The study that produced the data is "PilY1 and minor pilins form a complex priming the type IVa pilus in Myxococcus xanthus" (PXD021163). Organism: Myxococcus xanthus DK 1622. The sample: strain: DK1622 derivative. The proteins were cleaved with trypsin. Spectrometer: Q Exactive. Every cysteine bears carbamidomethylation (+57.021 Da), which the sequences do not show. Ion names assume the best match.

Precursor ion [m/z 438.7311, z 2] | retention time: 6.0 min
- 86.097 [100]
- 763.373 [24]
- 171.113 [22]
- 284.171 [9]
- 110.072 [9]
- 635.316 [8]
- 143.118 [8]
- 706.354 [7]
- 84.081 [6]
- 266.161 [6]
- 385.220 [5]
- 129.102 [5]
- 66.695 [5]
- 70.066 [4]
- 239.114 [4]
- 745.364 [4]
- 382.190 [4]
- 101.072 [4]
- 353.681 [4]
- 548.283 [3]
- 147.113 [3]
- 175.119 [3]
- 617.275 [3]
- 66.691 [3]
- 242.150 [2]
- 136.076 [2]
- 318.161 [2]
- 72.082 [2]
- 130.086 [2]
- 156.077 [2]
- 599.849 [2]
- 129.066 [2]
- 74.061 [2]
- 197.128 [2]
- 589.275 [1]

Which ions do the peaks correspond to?
mz,ion
74.061,Imm-T
84.081,Imm-K-NH3
86.097,Imm-L/I
101.072,internal GA-CO
110.072,Imm-H
129.066,internal GA
129.102,y1-H2O
130.086,y1-NH3
136.076,Imm-Y
143.118,a2
147.113,y1
171.113,b2
239.114,internal TH
242.150,b3
266.161,y2-H2O
284.171,y2
318.161,y5++
353.681,y6++
382.190,y7++
385.220,y3
548.283,y4
635.316,y5
706.354,y6
745.364,y7-H2O
763.373,y7

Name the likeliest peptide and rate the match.
LGASYTHK
Confidence in the match: high

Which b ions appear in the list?
b2 and b3.

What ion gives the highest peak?
m/z 86.097 corresponds to Imm-L/I, i.e. the immonium ion of leucine or isoleucine.

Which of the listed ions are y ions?
y1, y2, y3, y4, y5, y6 and y7.